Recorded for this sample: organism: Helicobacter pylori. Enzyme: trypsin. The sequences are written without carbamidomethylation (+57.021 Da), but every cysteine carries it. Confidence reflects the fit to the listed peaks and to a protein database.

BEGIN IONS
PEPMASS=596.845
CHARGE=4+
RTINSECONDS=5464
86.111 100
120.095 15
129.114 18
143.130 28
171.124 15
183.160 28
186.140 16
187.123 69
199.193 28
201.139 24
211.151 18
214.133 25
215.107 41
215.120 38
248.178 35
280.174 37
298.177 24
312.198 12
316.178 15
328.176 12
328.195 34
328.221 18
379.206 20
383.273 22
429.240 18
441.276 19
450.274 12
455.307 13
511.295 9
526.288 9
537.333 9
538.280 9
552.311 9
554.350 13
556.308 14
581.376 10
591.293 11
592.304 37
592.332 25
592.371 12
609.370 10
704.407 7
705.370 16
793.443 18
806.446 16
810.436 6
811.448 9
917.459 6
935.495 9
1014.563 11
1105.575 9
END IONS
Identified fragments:
ion	m/z
y3 +MTK	379.206
y6 +GGV	592.304
y7 +L	705.370
y8 +T	806.446
y9 +E	935.495
y11 +GI	1105.575
b2 +DV	215.107
b3 +L	328.195
b4 +L	441.276
b5 +L	554.350
y9-H2O	917.459
precursor-H2O++++	592.332
internal VTP	298.177
internal TPL	312.198
internal LDVT	429.240
internal PLSLGI	581.376
Best match: DVLLLDVTPLSLGIETLGGVMTK (90%)
Modified residues: none
Chemical formula: C107H186N24O34S
Matched intensity: 30%
Bond coverage: 10 of 22
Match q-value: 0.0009
Species: Helicobacter pylori
Order taken from the database: D1-V2, D6-L12, G13-I14, G18-V20, M21-K23